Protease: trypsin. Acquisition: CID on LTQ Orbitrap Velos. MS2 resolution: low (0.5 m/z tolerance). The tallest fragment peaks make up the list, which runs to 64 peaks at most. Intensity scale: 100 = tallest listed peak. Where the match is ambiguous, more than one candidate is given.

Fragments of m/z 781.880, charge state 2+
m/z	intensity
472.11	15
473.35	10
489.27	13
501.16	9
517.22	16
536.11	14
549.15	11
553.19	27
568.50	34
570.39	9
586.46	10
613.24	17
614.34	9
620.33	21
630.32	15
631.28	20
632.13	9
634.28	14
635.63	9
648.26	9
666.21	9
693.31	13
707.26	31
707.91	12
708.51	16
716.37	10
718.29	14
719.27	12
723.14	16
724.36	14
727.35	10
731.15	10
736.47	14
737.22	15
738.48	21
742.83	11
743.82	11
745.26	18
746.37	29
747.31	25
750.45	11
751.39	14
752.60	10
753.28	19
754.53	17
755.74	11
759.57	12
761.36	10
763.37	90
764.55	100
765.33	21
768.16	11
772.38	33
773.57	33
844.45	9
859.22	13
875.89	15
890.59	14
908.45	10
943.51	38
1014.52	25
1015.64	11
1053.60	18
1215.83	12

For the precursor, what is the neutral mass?
With 1.00728 as the proton mass, (m/z − 1.00728) × 2 = 1561.745 Da.

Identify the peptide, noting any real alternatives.
TEELNKEVASNSEL (secure, 99%)

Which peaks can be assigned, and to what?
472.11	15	unassigned
473.35	10	unassigned
489.27	13	unassigned
501.16	9	unassigned
517.22	16	unassigned
536.11	14	unassigned
549.15	11	y5
553.19	27	unassigned
568.50	34	unassigned
570.39	9	b5-NH3
586.46	10	unassigned
613.24	17	unassigned
614.34	9	unassigned
620.33	21	y6
630.32	15	unassigned
631.28	20	unassigned
632.13	9	unassigned
634.28	14	unassigned
635.63	9	unassigned
648.26	9	unassigned
666.21	9	unassigned
693.31	13	unassigned
707.26	31	unassigned
707.91	12	unassigned
708.51	16	unassigned
716.37	10	unassigned
718.29	14	unassigned
719.27	12	unassigned
723.14	16	unassigned
724.36	14	unassigned
727.35	10	unassigned
731.15	10	unassigned
736.47	14	unassigned
737.22	15	unassigned
738.48	21	unassigned
742.83	11	unassigned
743.82	11	unassigned
745.26	18	unassigned
746.37	29	unassigned
747.31	25	unassigned
750.45	11	unassigned
751.39	14	unassigned
752.60	10	unassigned
753.28	19	unassigned
754.53	17	unassigned
755.74	11	unassigned
759.57	12	unassigned
761.36	10	unassigned
763.37	90	unassigned
764.55	100	unassigned
765.33	21	unassigned
768.16	11	unassigned
772.38	33	precursor-H2O^2
773.57	33	unassigned
844.45	9	b7
859.22	13	unassigned
875.89	15	unassigned
890.59	14	unassigned
908.45	10	unassigned
943.51	38	b8
1014.52	25	b9
1015.64	11	b9 M+1
1053.60	18	unassigned
1215.83	12	unassigned

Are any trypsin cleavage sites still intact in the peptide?
The missed-cleavage count is 1, with no cut after K6.

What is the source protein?
Keratin, type I cytoskeletal 16 (KRT16, P08779), residues 312 to 325.